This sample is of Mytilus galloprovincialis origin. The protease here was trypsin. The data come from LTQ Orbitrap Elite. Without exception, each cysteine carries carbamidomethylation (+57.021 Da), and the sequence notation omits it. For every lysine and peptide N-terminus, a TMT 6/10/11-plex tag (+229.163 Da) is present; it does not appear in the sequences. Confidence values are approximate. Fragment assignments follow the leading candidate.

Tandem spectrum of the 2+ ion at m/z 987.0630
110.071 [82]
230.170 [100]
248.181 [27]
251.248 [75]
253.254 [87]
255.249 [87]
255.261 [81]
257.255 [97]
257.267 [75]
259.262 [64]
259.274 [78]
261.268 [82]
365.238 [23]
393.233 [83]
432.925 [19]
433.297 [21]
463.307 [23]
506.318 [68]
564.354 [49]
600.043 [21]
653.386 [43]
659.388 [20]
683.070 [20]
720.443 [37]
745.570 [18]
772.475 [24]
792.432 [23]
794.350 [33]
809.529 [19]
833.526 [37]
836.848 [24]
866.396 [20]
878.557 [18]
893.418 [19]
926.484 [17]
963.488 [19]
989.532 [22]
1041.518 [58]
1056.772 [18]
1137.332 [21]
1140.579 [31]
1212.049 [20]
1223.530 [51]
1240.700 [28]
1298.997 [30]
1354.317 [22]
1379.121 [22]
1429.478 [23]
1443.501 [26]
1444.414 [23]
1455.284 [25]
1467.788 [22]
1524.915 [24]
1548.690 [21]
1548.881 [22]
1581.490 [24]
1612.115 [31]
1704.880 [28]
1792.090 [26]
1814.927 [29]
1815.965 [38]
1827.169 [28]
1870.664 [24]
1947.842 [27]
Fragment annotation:
230.170  cleaved tag
365.238  a1
393.233  b1
463.307  y2
506.318  b2
564.354  y3
653.386  b3
720.443  y5
833.526  y6
926.484  b5
1041.518  b6
1140.579  b7
1467.788  y11
Peptide call: YLFWSDVIGVTSK - 99%
Modifications: only the fixed ones; Elemental formula: C89[13C]8H147N17[15N]2O24; Theoretical neutral mass: 1972.1075 Da; Precursor error: +2.0 ppm; Intensity explained: 25%; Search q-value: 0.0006; Organism: Mytilus galloprovincialis; Precursor neutral mass: 1972.111 Da; Order taken from the database: W4-S5, G9-V10, S12-K13